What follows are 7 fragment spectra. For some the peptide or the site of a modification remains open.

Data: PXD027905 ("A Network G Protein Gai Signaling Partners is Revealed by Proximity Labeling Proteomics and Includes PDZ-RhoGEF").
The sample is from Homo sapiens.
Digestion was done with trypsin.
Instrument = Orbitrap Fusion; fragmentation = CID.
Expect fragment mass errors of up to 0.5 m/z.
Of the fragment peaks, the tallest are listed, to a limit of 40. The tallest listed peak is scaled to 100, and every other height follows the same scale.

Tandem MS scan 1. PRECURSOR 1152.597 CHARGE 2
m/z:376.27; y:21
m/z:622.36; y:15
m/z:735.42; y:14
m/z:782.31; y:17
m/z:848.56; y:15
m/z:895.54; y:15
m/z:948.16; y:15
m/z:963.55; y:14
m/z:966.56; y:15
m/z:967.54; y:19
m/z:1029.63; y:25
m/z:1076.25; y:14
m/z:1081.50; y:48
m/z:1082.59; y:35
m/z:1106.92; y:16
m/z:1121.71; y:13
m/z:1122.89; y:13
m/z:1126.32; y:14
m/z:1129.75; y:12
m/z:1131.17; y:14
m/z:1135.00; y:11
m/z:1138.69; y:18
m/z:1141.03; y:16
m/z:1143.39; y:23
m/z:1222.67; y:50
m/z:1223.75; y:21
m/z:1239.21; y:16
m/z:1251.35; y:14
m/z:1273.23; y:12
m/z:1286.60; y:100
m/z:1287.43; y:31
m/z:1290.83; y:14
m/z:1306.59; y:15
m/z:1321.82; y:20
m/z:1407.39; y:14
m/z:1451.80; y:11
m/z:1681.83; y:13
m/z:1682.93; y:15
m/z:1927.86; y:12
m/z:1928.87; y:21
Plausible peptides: {"(+229.16)-SGTFC(+57.02)LADTC(+57.02)LLLMDK(+229.16) at M+1": "confident, 99%"}
Assignments:
m/z:376.27; y:21; assignment:y1
m/z:622.36; y:15; assignment:y3 or b4
m/z:735.42; y:14; assignment:y4
m/z:782.31; y:17; assignment:b5
m/z:848.56; y:15; assignment:y5
m/z:895.54; y:15; assignment:b6
m/z:948.16; y:15; assignment:n/a
m/z:963.55; y:14; assignment:n/a
m/z:966.56; y:15; assignment:b7
m/z:967.54; y:19; assignment:n/a
m/z:1029.63; y:25; assignment:n/a
m/z:1076.25; y:14; assignment:n/a
m/z:1081.50; y:48; assignment:b8
m/z:1082.59; y:35; assignment:b8 M+1
m/z:1106.92; y:16; assignment:n/a
m/z:1121.71; y:13; assignment:y7
m/z:1122.89; y:13; assignment:n/a
m/z:1126.32; y:14; assignment:n/a
m/z:1129.75; y:12; assignment:n/a
m/z:1131.17; y:14; assignment:n/a
m/z:1135.00; y:11; assignment:n/a
m/z:1138.69; y:18; assignment:n/a
m/z:1141.03; y:16; assignment:n/a
m/z:1143.39; y:23; assignment:precursor-H2O^2
m/z:1222.67; y:50; assignment:y8
m/z:1223.75; y:21; assignment:y8 M+1
m/z:1239.21; y:16; assignment:n/a
m/z:1251.35; y:14; assignment:n/a
m/z:1273.23; y:12; assignment:n/a
m/z:1286.60; y:100; assignment:n/a
m/z:1287.43; y:31; assignment:n/a
m/z:1290.83; y:14; assignment:n/a
m/z:1306.59; y:15; assignment:n/a
m/z:1321.82; y:20; assignment:n/a
m/z:1407.39; y:14; assignment:n/a
m/z:1451.80; y:11; assignment:n/a
m/z:1681.83; y:13; assignment:y12 or b13
m/z:1682.93; y:15; assignment:n/a
m/z:1927.86; y:12; assignment:b15
m/z:1928.87; y:21; assignment:n/a

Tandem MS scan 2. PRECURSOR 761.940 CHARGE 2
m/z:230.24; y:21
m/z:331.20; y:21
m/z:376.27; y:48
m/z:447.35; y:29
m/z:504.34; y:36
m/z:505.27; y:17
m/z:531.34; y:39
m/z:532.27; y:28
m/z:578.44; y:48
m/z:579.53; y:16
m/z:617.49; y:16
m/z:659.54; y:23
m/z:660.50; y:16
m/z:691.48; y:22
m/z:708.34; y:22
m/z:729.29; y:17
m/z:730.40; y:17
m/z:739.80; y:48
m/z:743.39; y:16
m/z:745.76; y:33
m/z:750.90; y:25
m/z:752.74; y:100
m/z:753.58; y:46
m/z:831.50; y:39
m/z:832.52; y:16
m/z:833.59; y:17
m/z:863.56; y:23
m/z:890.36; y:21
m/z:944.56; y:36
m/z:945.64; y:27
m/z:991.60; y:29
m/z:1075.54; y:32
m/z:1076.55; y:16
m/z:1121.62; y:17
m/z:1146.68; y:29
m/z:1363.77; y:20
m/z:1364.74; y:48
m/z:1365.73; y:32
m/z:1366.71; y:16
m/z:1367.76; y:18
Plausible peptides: {"(+229.16)-TAEQTALMAK(+229.16) at M+1": "confident, 99%"}
Assignments:
m/z:230.24; y:21; assignment:n/a
m/z:331.20; y:21; assignment:b1
m/z:376.27; y:48; assignment:y1
m/z:447.35; y:29; assignment:y2
m/z:504.34; y:36; assignment:n/a
m/z:505.27; y:17; assignment:n/a
m/z:531.34; y:39; assignment:b3
m/z:532.27; y:28; assignment:n/a
m/z:578.44; y:48; assignment:y3
m/z:579.53; y:16; assignment:y3 M+1
m/z:617.49; y:16; assignment:n/a
m/z:659.54; y:23; assignment:b4
m/z:660.50; y:16; assignment:n/a
m/z:691.48; y:22; assignment:y4
m/z:708.34; y:22; assignment:n/a
m/z:729.29; y:17; assignment:n/a
m/z:730.40; y:17; assignment:n/a
m/z:739.80; y:48; assignment:n/a
m/z:743.39; y:16; assignment:b5-NH3
m/z:745.76; y:33; assignment:n/a
m/z:750.90; y:25; assignment:n/a
m/z:752.74; y:100; assignment:precursor-H2O^2
m/z:753.58; y:46; assignment:n/a
m/z:831.50; y:39; assignment:b6
m/z:832.52; y:16; assignment:b6 M+1
m/z:833.59; y:17; assignment:n/a
m/z:863.56; y:23; assignment:y6
m/z:890.36; y:21; assignment:n/a
m/z:944.56; y:36; assignment:b7
m/z:945.64; y:27; assignment:b7 M+1
m/z:991.60; y:29; assignment:y7
m/z:1075.54; y:32; assignment:b8
m/z:1076.55; y:16; assignment:b8 M+1
m/z:1121.62; y:17; assignment:n/a
m/z:1146.68; y:29; assignment:b9
m/z:1363.77; y:20; assignment:n/a
m/z:1364.74; y:48; assignment:n/a
m/z:1365.73; y:32; assignment:n/a
m/z:1366.71; y:16; assignment:n/a
m/z:1367.76; y:18; assignment:n/a

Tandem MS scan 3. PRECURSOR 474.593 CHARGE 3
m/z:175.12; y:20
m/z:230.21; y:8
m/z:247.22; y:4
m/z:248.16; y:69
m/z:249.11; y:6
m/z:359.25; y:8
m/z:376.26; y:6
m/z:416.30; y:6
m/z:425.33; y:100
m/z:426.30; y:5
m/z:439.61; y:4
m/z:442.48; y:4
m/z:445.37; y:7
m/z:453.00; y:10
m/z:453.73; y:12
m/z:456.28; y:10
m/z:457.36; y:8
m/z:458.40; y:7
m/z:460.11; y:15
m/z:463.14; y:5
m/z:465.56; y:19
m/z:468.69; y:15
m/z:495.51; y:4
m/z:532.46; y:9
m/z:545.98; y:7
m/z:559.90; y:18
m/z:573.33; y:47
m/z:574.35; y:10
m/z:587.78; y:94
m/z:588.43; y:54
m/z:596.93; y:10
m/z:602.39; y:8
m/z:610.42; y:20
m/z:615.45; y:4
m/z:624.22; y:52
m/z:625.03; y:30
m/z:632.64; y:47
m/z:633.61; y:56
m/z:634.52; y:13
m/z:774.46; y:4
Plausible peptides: {"(+229.16)-TPSGEFLERR at M+1": "tentative, 45%", "(+229.16)-VENSENGSK(+229.16)": "doubtful, 10%", "other": "tentative, 45%"}
Another sequence also explains some of the peaks.
Assignments (first sequence):
m/z:175.12; y:20; assignment:y1
m/z:230.21; y:8; assignment:n/a
m/z:247.22; y:4; assignment:n/a
m/z:248.16; y:69; assignment:n/a
m/z:249.11; y:6; assignment:n/a
m/z:359.25; y:8; assignment:n/a
m/z:376.26; y:6; assignment:n/a
m/z:416.30; y:6; assignment:n/a
m/z:425.33; y:100; assignment:y6^2
m/z:426.30; y:5; assignment:n/a
m/z:439.61; y:4; assignment:n/a
m/z:442.48; y:4; assignment:n/a
m/z:445.37; y:7; assignment:n/a
m/z:453.00; y:10; assignment:n/a
m/z:453.73; y:12; assignment:y7^2
m/z:456.28; y:10; assignment:n/a
m/z:457.36; y:8; assignment:n/a
m/z:458.40; y:7; assignment:n/a
m/z:460.11; y:15; assignment:y3
m/z:463.14; y:5; assignment:n/a
m/z:465.56; y:19; assignment:n/a
m/z:468.69; y:15; assignment:precursor-H2O^3
m/z:495.51; y:4; assignment:n/a
m/z:532.46; y:9; assignment:n/a
m/z:545.98; y:7; assignment:n/a
m/z:559.90; y:18; assignment:n/a
m/z:573.33; y:47; assignment:y4
m/z:574.35; y:10; assignment:y4 M+1
m/z:587.78; y:94; assignment:n/a
m/z:588.43; y:54; assignment:n/a
m/z:596.93; y:10; assignment:n/a
m/z:602.39; y:8; assignment:n/a
m/z:610.42; y:20; assignment:n/a
m/z:615.45; y:4; assignment:n/a
m/z:624.22; y:52; assignment:b9^2
m/z:625.03; y:30; assignment:n/a
m/z:632.64; y:47; assignment:n/a
m/z:633.61; y:56; assignment:n/a
m/z:634.52; y:13; assignment:n/a
m/z:774.46; y:4; assignment:n/a

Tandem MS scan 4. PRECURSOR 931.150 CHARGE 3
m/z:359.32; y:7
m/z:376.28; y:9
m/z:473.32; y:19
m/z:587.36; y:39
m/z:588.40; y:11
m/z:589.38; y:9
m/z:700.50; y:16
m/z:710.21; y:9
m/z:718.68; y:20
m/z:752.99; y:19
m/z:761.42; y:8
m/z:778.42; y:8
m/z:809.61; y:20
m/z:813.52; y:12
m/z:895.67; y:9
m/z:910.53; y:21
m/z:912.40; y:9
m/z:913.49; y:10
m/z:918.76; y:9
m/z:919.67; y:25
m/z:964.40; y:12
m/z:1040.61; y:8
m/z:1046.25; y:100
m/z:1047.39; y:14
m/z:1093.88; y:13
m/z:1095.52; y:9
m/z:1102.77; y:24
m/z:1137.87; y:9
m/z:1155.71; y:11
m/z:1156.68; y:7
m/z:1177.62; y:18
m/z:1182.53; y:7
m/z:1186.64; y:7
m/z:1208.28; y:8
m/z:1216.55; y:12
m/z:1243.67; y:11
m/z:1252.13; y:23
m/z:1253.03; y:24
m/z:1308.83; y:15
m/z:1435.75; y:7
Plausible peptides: {"(+229.16)-TSGDTLELMEESLDINLLNNAIR at M+1": "confident, 99%"}
Assignments:
m/z:359.32; y:7; assignment:y3
m/z:376.28; y:9; assignment:n/a
m/z:473.32; y:19; assignment:y4
m/z:587.36; y:39; assignment:y5
m/z:588.40; y:11; assignment:y5 M+1
m/z:589.38; y:9; assignment:n/a
m/z:700.50; y:16; assignment:y6
m/z:710.21; y:9; assignment:n/a
m/z:718.68; y:20; assignment:b11^2
m/z:752.99; y:19; assignment:b12-H2O^2
m/z:761.42; y:8; assignment:n/a
m/z:778.42; y:8; assignment:n/a
m/z:809.61; y:20; assignment:b13-H2O^2
m/z:813.52; y:12; assignment:y7
m/z:895.67; y:9; assignment:n/a
m/z:910.53; y:21; assignment:y8-NH3
m/z:912.40; y:9; assignment:n/a
m/z:913.49; y:10; assignment:n/a
m/z:918.76; y:9; assignment:n/a
m/z:919.67; y:25; assignment:n/a
m/z:964.40; y:12; assignment:n/a
m/z:1040.61; y:8; assignment:y9
m/z:1046.25; y:100; assignment:b17^2
m/z:1047.39; y:14; assignment:n/a
m/z:1093.88; y:13; assignment:b18-H2O^2
m/z:1095.52; y:9; assignment:n/a
m/z:1102.77; y:24; assignment:b18^2
m/z:1137.87; y:9; assignment:n/a
m/z:1155.71; y:11; assignment:y10
m/z:1156.68; y:7; assignment:y10 M+1
m/z:1177.62; y:18; assignment:b9
m/z:1182.53; y:7; assignment:n/a
m/z:1186.64; y:7; assignment:n/a
m/z:1208.28; y:8; assignment:n/a
m/z:1216.55; y:12; assignment:b20^2
m/z:1243.67; y:11; assignment:n/a
m/z:1252.13; y:23; assignment:b21^2
m/z:1253.03; y:24; assignment:n/a
m/z:1308.83; y:15; assignment:b22^2
m/z:1435.75; y:7; assignment:b11

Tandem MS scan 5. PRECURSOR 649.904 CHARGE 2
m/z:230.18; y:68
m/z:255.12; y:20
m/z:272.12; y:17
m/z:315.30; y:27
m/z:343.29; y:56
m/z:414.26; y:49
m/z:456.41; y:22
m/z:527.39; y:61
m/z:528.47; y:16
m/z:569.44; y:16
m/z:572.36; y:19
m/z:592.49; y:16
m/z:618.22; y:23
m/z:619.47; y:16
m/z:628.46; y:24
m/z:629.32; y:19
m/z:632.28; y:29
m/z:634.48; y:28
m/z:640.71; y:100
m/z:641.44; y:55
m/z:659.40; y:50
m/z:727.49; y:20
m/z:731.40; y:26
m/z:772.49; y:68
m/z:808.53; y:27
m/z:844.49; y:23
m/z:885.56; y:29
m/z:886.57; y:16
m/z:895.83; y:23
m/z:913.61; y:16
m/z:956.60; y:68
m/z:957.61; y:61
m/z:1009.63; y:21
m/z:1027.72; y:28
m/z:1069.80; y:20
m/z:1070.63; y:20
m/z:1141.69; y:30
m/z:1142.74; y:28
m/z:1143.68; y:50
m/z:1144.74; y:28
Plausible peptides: {"(+229.16)-LALISVSNPR": "confident, 99%"}
Assignments:
m/z:230.18; y:68; assignment:n/a
m/z:255.12; y:20; assignment:y2-NH3
m/z:272.12; y:17; assignment:y2
m/z:315.30; y:27; assignment:a1
m/z:343.29; y:56; assignment:b1
m/z:414.26; y:49; assignment:b2
m/z:456.41; y:22; assignment:n/a
m/z:527.39; y:61; assignment:b3
m/z:528.47; y:16; assignment:b3 M+1
m/z:569.44; y:16; assignment:n/a
m/z:572.36; y:19; assignment:y5
m/z:592.49; y:16; assignment:n/a
m/z:618.22; y:23; assignment:n/a
m/z:619.47; y:16; assignment:n/a
m/z:628.46; y:24; assignment:n/a
m/z:629.32; y:19; assignment:n/a
m/z:632.28; y:29; assignment:n/a
m/z:634.48; y:28; assignment:n/a
m/z:640.71; y:100; assignment:precursor-H2O^2
m/z:641.44; y:55; assignment:n/a
m/z:659.40; y:50; assignment:y6
m/z:727.49; y:20; assignment:b5
m/z:731.40; y:26; assignment:n/a
m/z:772.49; y:68; assignment:y7
m/z:808.53; y:27; assignment:b6-H2O
m/z:844.49; y:23; assignment:n/a
m/z:885.56; y:29; assignment:y8
m/z:886.57; y:16; assignment:y8 M+1
m/z:895.83; y:23; assignment:n/a
m/z:913.61; y:16; assignment:b7
m/z:956.60; y:68; assignment:y9
m/z:957.61; y:61; assignment:n/a
m/z:1009.63; y:21; assignment:b8-H2O
m/z:1027.72; y:28; assignment:b8
m/z:1069.80; y:20; assignment:n/a
m/z:1070.63; y:20; assignment:n/a
m/z:1141.69; y:30; assignment:n/a
m/z:1142.74; y:28; assignment:n/a
m/z:1143.68; y:50; assignment:n/a
m/z:1144.74; y:28; assignment:n/a

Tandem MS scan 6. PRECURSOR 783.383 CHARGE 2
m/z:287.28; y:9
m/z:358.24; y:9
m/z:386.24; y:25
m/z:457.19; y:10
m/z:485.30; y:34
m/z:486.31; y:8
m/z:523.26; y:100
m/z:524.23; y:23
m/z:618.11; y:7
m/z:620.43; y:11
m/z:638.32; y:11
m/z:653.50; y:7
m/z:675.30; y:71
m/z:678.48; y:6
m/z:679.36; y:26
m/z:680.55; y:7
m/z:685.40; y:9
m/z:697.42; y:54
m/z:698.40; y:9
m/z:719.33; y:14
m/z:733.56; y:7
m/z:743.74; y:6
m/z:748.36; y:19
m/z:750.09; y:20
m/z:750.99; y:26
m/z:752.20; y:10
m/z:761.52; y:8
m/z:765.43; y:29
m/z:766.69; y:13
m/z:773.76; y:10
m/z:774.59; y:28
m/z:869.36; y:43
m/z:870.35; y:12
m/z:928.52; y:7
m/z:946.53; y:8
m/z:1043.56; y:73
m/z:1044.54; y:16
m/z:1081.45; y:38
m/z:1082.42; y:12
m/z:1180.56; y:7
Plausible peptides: {"(+229.16)-GVVPDC(+57.02)AN(+0.98)GYQR": "confident, 99%"}
Assignments:
m/z:287.28; y:9; assignment:b1
m/z:358.24; y:9; assignment:a2
m/z:386.24; y:25; assignment:b2
m/z:457.19; y:10; assignment:n/a
m/z:485.30; y:34; assignment:b3
m/z:486.31; y:8; assignment:b3 M+1
m/z:523.26; y:100; assignment:y4
m/z:524.23; y:23; assignment:y4 M+1
m/z:618.11; y:7; assignment:n/a
m/z:620.43; y:11; assignment:n/a
m/z:638.32; y:11; assignment:y5
m/z:653.50; y:7; assignment:n/a
m/z:675.30; y:71; assignment:n/a
m/z:678.48; y:6; assignment:n/a
m/z:679.36; y:26; assignment:b5-H2O
m/z:680.55; y:7; assignment:b5-H2O M+1
m/z:685.40; y:9; assignment:n/a
m/z:697.42; y:54; assignment:b5
m/z:698.40; y:9; assignment:b5 M+1
m/z:719.33; y:14; assignment:n/a
m/z:733.56; y:7; assignment:n/a
m/z:743.74; y:6; assignment:n/a
m/z:748.36; y:19; assignment:n/a
m/z:750.09; y:20; assignment:n/a
m/z:750.99; y:26; assignment:n/a
m/z:752.20; y:10; assignment:n/a
m/z:761.52; y:8; assignment:n/a
m/z:765.43; y:29; assignment:n/a
m/z:766.69; y:13; assignment:n/a
m/z:773.76; y:10; assignment:n/a
m/z:774.59; y:28; assignment:precursor-H2O^2
m/z:869.36; y:43; assignment:y7
m/z:870.35; y:12; assignment:y7 M+1
m/z:928.52; y:7; assignment:b7
m/z:946.53; y:8; assignment:n/a
m/z:1043.56; y:73; assignment:b8
m/z:1044.54; y:16; assignment:b8 M+1
m/z:1081.45; y:38; assignment:y9
m/z:1082.42; y:12; assignment:y9 M+1
m/z:1180.56; y:7; assignment:y10

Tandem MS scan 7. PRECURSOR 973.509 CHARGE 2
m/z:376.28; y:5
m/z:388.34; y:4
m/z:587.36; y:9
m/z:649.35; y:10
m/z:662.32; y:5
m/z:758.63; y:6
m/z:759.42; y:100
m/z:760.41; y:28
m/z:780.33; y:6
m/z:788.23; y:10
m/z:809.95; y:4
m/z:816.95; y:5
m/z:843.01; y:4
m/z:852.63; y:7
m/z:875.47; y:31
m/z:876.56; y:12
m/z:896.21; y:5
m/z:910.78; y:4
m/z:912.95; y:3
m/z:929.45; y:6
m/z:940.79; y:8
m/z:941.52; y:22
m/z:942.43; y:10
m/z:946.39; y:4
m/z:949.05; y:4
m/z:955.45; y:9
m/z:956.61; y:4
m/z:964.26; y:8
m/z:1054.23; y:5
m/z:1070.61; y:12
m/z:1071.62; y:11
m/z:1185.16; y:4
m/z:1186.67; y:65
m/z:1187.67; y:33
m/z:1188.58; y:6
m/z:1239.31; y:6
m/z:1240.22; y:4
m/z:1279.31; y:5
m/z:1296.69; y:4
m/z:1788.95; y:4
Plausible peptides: {"(+229.16)-ASAQGDPDVPEC(+57.02)LK(+229.16) at M+1": "fairly confident, 85%", "other": "doubtful, 15%"}
Assignments:
m/z:376.28; y:5; assignment:y1
m/z:388.34; y:4; assignment:b2
m/z:587.36; y:9; assignment:b4
m/z:649.35; y:10; assignment:y3
m/z:662.32; y:5; assignment:n/a
m/z:758.63; y:6; assignment:n/a
m/z:759.42; y:100; assignment:b6
m/z:760.41; y:28; assignment:n/a
m/z:780.33; y:6; assignment:n/a
m/z:788.23; y:10; assignment:n/a
m/z:809.95; y:4; assignment:n/a
m/z:816.95; y:5; assignment:n/a
m/z:843.01; y:4; assignment:n/a
m/z:852.63; y:7; assignment:n/a
m/z:875.47; y:31; assignment:y5
m/z:876.56; y:12; assignment:y5 M+1
m/z:896.21; y:5; assignment:n/a
m/z:910.78; y:4; assignment:n/a
m/z:912.95; y:3; assignment:n/a
m/z:929.45; y:6; assignment:n/a
m/z:940.79; y:8; assignment:n/a
m/z:941.52; y:22; assignment:n/a
m/z:942.43; y:10; assignment:n/a
m/z:946.39; y:4; assignment:n/a
m/z:949.05; y:4; assignment:n/a
m/z:955.45; y:9; assignment:n/a
m/z:956.61; y:4; assignment:n/a
m/z:964.26; y:8; assignment:precursor-H2O^2
m/z:1054.23; y:5; assignment:n/a
m/z:1070.61; y:12; assignment:b9
m/z:1071.62; y:11; assignment:n/a
m/z:1185.16; y:4; assignment:n/a
m/z:1186.67; y:65; assignment:y8
m/z:1187.67; y:33; assignment:y8 M+1
m/z:1188.58; y:6; assignment:n/a
m/z:1239.31; y:6; assignment:n/a
m/z:1240.22; y:4; assignment:n/a
m/z:1279.31; y:5; assignment:n/a
m/z:1296.69; y:4; assignment:b11
m/z:1788.95; y:4; assignment:n/a